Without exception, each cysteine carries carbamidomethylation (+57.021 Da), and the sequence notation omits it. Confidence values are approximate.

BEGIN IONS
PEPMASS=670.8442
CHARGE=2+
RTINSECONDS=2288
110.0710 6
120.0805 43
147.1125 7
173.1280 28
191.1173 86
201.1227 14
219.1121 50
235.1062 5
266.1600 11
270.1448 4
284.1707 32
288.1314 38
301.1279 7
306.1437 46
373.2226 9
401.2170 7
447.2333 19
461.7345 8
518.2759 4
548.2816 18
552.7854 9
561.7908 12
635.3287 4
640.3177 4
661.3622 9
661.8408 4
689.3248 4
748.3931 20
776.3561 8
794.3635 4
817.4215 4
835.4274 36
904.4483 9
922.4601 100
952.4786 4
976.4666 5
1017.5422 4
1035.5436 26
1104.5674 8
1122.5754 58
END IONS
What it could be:
1. AFSLSSSLTYHK [secure]
Mods: none; Chemical formula: C61H93N15O19; Theoretical neutral mass: 1339.6772 Da; Error: -2.5 ppm; Stretches of unproven order: none
Labelled peaks: y1 = 147.11; y2 = 284.17; y3 = 447.23; y4 = 548.28; y5 = 661.36; y6 = 748.39; y7 = 835.43; y8 = 922.46; y8^2 = 461.73; y9 = 1035.54; y9^2 = 518.28; y10 = 1122.58; y10^2 = 561.79; y11^2 = 635.33; b2 = 219.11; b3 = 306.14; y2-H2O = 266.16; y7-H2O = 817.42; y8-H2O = 904.45; y9-H2O = 1017.54; y10-H2O = 1104.57; y10-H2O^2 = 552.79; b3-H2O = 288.13; b4-H2O = 401.22; a2 = 191.12; prec-H2O^2 = 661.84; int SL-CO = 173.13; int SL = 201.12; int FS = 235.11; int YH = 301.13; immonium H = 110.07; immonium F = 120.08

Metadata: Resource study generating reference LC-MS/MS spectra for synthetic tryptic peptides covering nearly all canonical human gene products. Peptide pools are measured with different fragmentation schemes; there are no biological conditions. MS2 fragmentation method: HCD. The peptides are synthetic standards.